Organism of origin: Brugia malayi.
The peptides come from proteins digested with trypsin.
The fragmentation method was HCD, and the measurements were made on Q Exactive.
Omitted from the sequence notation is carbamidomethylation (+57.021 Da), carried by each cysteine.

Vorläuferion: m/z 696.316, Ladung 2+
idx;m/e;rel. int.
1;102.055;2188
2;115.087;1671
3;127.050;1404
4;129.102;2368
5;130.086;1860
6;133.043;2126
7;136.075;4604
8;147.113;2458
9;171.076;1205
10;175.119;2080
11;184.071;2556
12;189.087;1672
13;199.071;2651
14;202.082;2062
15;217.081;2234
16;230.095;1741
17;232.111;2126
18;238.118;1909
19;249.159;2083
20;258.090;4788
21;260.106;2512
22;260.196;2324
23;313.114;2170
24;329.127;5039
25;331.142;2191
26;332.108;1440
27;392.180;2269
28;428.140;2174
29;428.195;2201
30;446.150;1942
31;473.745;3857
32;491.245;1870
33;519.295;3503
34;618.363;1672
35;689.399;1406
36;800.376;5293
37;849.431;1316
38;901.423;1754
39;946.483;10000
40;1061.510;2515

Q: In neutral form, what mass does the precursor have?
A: From (m/z − 1.00728) × 2 we get 1390.617 Da.

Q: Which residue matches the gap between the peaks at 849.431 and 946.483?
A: Peak-to-peak difference 97.052; matches proline (P), residue mass 97.053.

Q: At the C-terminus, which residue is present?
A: K, lysine.

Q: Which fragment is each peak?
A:
m/z 147.113: y1 +K
m/z 260.196: y2 +L
m/z 519.295: y4 +CV
m/z 618.363: y5 +V
m/z 689.399: y6 +A
m/z 849.431: y7 +C
m/z 946.483: y8 +P
m/z 473.745: y8^2
m/z 1061.510: y9 +D
m/z 202.082: b3 +GGS
m/z 446.150: b5 +ED
m/z 129.102: y1-H2O
m/z 130.086: y1-NH3
m/z 184.071: b3-H2O
m/z 313.114: b4-H2O
m/z 428.140: b5-H2O
m/z 189.087: internal-SE-CO
m/z 199.071: internal-SE-H2O
m/z 217.081: internal-SE
m/z 230.095: internal-PC-CO
m/z 232.111: internal-VC-CO
m/z 258.090: internal-PC
m/z 260.106: internal-VC
m/z 329.127: internal-PCA
m/z 331.142: internal-CAV
m/z 332.108: internal-SED
m/z 428.195: internal-PCAV
m/z 102.055: immonium E
m/z 133.043: immonium C(cam)

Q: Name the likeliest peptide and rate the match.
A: GGSEDPCAVCVLK (prob. 99%)

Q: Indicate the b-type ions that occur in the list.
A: b3 and b5.

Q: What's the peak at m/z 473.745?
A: At m/z 473.745 the ion is y8^2, which denotes the last 8 residues (PCAVCVLK), charge 2+.